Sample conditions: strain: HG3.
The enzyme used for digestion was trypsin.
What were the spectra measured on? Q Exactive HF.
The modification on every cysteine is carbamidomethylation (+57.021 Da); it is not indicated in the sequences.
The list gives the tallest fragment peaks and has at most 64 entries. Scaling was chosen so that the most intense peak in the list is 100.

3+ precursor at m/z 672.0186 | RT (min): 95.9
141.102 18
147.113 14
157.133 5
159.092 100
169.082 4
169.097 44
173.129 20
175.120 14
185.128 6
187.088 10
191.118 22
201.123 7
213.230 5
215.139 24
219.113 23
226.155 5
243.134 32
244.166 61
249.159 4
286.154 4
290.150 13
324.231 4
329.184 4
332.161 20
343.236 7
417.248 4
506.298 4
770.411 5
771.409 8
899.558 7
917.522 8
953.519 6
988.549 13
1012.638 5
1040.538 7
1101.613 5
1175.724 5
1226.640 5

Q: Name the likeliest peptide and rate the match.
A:
1. FAALNTAVWSGGSFVYVPK (confident)

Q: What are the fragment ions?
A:
- 147.113: y1
- 244.166: y2
- 343.236: y3
- 506.298: y4
- 953.519: y9
- 1040.538: y10
- 1226.640: y11
- 219.113: b2
- 290.150: b3
- 226.155: y2-H2O
- 770.411: b8-H2O
- 771.409: b8-NH3
- 191.118: a2
- 157.133: internal AL-CO
- 185.128: internal AL
- 286.154: internal VW
- 329.184: internal LNT
- 159.092: W immonium

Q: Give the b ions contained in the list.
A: b2 and b3.

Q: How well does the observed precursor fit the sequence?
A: The calculated value is m/z 672.0193, and the resulting error is -1.0 ppm.

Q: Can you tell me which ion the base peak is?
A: Ion W immonium is the peak at m/z 159.092: the immonium ion of tryptophan.

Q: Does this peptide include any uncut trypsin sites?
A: Count: 0.